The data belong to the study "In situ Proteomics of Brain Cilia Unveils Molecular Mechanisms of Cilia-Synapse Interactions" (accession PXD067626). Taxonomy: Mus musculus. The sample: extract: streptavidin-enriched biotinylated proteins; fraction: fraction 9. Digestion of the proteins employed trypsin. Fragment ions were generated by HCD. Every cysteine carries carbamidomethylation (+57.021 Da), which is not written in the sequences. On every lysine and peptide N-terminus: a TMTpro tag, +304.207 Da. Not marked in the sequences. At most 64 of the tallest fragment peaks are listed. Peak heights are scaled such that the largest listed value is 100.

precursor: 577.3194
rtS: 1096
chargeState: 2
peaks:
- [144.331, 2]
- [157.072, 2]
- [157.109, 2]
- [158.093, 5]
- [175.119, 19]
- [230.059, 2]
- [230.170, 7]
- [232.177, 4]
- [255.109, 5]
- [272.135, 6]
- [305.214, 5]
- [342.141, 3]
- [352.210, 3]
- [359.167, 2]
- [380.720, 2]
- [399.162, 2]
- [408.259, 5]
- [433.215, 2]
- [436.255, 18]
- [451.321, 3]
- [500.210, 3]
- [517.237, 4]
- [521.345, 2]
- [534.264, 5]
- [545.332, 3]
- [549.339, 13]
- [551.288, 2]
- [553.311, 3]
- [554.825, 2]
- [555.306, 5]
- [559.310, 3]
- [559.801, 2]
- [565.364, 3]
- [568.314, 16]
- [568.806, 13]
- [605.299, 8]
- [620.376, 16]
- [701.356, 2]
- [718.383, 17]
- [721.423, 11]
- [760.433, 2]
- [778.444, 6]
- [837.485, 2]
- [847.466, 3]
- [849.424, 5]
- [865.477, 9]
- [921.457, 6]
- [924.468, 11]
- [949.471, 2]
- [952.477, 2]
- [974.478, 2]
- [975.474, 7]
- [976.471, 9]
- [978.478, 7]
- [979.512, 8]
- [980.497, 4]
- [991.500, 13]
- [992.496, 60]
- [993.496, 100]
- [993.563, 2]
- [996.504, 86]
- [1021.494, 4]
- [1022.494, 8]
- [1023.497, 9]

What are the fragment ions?
y1-H2O 157.109, y1-NH3 158.093, y1 175.119, y2-NH3 272.135, cleaved tag 305.214, y3-NH3 359.167, a1 408.259, y4 433.215, b1 436.255, y5-NH3 517.237, a2 521.345, y5 534.264, b2 549.339, precursor-H2O^2 568.314, precursor-NH3^2 568.806, y6 605.299, b3 620.376, y7-NH3 701.356, y7 718.383, b4 721.423, b5-H2O 760.433, b5 778.444, a6 837.485, b6-H2O 847.466, b6 865.477, b7 979.512

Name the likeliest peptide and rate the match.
{"MLATGSNR": 0.99}

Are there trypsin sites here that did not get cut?
No missed sites.

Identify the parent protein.
Growth hormone-inducible transmembrane protein (Ghitm, Q91VC9), residues 337 to 344.

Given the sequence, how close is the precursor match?
theoretical_mz=577.3196; error=-0.3 ppm.